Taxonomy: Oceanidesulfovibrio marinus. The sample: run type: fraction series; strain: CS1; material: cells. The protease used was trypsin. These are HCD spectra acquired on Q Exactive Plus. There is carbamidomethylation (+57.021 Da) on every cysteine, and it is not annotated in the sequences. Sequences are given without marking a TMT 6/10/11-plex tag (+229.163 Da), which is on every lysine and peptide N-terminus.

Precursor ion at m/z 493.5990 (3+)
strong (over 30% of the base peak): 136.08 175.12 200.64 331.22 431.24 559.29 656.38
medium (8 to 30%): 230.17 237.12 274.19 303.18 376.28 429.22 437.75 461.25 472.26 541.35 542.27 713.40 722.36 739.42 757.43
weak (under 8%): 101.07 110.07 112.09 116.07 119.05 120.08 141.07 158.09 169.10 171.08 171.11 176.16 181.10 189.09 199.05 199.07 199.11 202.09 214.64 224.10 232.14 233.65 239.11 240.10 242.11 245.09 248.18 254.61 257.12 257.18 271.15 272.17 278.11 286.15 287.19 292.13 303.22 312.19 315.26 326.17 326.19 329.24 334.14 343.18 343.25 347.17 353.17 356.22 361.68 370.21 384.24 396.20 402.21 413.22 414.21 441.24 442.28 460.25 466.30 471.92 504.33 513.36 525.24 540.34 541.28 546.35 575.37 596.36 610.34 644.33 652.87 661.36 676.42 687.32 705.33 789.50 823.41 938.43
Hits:
#1 TPLDTYQQQR (firm)
Modifications: only the fixed ones
Theoretical neutral mass: 1477.7728 Da
Error: +1.6 ppm
Share of listed intensity explained: 59%
Protein match: DNA gyrase subunit A (gyrA, A0A6P1ZJT4)
Protein positions: 532-541
Neutral mass: 1477.775 Da
Fragment ions: 101.07 = imm(Q), 112.09 = imm(R-NH3), 136.08 = imm(Y), 158.09 = y1-NH3, 175.12 = y1, 230.17 = tag ion, 257.12 = QQ internal, 286.15 = y2-NH3, 292.13 = YQ internal, 303.18 = y2, 303.22 = a1, 326.17 = PLD internal, 331.22 = b1, 353.17 = y5-NH3^2, 361.68 = y5^2, 413.22 = y3-H2O, 414.21 = y3-NH3, 431.24 = y3, 513.36 = a3, 541.28 = y4-H2O, 541.35 = b3, 542.27 = y4-NH3, 559.29 = y4, 656.38 = b4, 705.33 = y5-NH3, 722.36 = y5, 739.42 = b5-H2O, 757.43 = b5, 823.41 = y6, 938.43 = y7